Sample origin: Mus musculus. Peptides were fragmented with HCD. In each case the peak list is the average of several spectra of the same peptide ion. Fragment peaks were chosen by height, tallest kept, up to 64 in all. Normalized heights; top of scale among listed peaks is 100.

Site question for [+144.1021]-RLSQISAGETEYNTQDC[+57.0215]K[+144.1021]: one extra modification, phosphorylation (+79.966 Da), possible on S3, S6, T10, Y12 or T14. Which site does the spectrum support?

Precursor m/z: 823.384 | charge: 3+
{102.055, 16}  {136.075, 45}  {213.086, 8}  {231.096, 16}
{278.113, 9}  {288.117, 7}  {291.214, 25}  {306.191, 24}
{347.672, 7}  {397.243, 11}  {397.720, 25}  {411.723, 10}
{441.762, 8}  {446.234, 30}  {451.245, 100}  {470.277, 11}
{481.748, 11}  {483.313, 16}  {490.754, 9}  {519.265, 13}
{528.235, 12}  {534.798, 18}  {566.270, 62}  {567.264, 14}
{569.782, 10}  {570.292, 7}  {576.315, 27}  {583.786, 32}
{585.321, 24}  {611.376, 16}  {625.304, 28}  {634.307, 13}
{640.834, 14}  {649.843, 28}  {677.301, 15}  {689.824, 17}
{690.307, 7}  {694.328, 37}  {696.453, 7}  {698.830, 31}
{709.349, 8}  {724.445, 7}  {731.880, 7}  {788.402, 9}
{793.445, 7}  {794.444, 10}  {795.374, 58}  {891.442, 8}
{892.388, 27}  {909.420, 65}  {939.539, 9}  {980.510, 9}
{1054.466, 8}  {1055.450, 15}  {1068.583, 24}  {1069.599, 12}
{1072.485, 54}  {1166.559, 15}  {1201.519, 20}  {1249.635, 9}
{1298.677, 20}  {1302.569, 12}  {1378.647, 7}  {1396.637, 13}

The observation of b5++ at 411.723 and b4+ at 709.349 is consistent with S3 and inconsistent with S6. Putting the modification on S3 matches b8++ at 519.265, b9++ at 583.786 and b9+ at 1166.559; putting it on T10 does not. S3, not Y12, is consistent with b9++ at 583.786, b11++ at 698.830 and y7+ at 1072.485. The site is S3, and the peptide is written [+144.1021]-RLS[+79.9663]QISAGETEYNTQDC[+57.0215]K[+144.1021].

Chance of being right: 0.99
Fragment annotation: 451.245 [y2+], 909.420 [y6+], 566.270 [y3+], 795.374 [y5+], 1072.485 [y7+], 136.075 [imm Y], 694.328 [y4+], 583.786 [b9++], 698.830 [b11++], 446.234 [b6-H2O++], 625.304 [b10-H2O++], 649.843 [b11-H3PO4++], 892.388 [y6-NH3+], 291.214 [y1+], 1068.583 [b9-H3PO4+], 306.191 [b4-H3PO4++], 585.321 [b10-H3PO4++], 1201.519 [y8+], 1298.677 [b11-H3PO4+], 534.798 [b9-H3PO4++], 689.824 [b11-H2O++], 231.096 [internal ET], 483.313 [b3-H3PO4+], 102.055 [imm E], 611.376 [b4-H3PO4+], 1166.559 [b9+], 677.301 [y4-NH3+], 1055.450 [y7-NH3+], 567.264 [y3+ 13C], 634.307 [b10++], 1396.637 [b11+], 519.265 [b8++], 1302.569 [y9+], 1069.599 [b9-H3PO4+ 13C], 528.235 [y7-NH3++], 470.277 [b8-H3PO4++], 481.748 [b7-H2O++], 411.723 [b5++], 939.539 [b8-H3PO4+], 490.754 [b7++], 980.510 [b7+], 278.113 [internal YN], 788.402 [b13-H3PO4++], 441.762 [b7-H3PO4++], 1054.466 [y7-H2O+], 709.349 [b4+], 213.086 [internal ET-H2O], 347.672 [y4++], 1378.647 [b11-H2O+], 288.117 [internal GET]